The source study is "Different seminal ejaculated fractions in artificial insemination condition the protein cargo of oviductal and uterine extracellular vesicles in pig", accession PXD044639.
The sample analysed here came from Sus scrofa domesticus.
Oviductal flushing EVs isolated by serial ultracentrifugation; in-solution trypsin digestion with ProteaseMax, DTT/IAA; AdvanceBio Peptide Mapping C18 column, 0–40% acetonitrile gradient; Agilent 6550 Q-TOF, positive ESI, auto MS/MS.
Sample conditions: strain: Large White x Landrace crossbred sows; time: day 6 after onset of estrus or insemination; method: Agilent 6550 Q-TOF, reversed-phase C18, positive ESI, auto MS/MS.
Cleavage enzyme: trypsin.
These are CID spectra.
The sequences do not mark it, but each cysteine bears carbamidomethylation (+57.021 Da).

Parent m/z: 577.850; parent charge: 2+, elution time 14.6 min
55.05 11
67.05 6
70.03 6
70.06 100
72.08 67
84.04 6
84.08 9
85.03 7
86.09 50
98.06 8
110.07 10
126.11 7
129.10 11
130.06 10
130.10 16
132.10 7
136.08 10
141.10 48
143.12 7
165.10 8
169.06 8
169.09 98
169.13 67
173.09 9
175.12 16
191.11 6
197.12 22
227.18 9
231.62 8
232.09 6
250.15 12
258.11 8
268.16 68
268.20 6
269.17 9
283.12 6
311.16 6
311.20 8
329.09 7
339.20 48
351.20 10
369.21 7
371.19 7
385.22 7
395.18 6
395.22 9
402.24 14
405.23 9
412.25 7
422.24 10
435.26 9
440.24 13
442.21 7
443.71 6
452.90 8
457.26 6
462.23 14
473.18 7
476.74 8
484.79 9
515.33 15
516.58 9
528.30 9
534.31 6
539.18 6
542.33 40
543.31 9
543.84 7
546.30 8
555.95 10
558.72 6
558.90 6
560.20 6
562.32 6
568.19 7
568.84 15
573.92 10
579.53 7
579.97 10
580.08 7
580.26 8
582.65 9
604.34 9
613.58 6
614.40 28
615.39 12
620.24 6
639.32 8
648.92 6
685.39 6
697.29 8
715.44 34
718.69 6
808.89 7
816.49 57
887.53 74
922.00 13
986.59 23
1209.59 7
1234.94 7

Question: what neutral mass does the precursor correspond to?
It comes to 1153.685 Da, via (m/z − 1.00728) × 2.

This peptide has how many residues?
Residue count: 11.

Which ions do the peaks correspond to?
y1 175.12 | y3 402.24 | y4 515.33 | y5 614.40 | y6 715.44 | y7 816.49 | y8 887.53 | y9 986.59 | y10²⁺ 542.33 | b2 169.09 | b3 268.16 | b4 339.20 | b5 440.24 | y3-NH3 385.22 | y8-H2O²⁺ 435.26 | y9-H2O²⁺ 484.79 | b3-H2O 250.15 | b5-H2O 422.24 | a2 141.10 | parent-H2O²⁺ 568.84 | internal AT 173.09 | internal PVAT 369.21 | imm. P 70.06 | imm. V 72.08 | imm. L/I 86.09

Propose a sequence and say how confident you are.
APVATTVINIR
Posterior probability: 99%

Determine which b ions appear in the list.
b2, b3, b4 and b5.

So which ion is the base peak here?
The ion imm. P accounts for m/z 70.06: the immonium ion of proline.

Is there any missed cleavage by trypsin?
It has none.

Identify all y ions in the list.
y1, y3, y4, y5, y6, y7, y8, y9 and y10.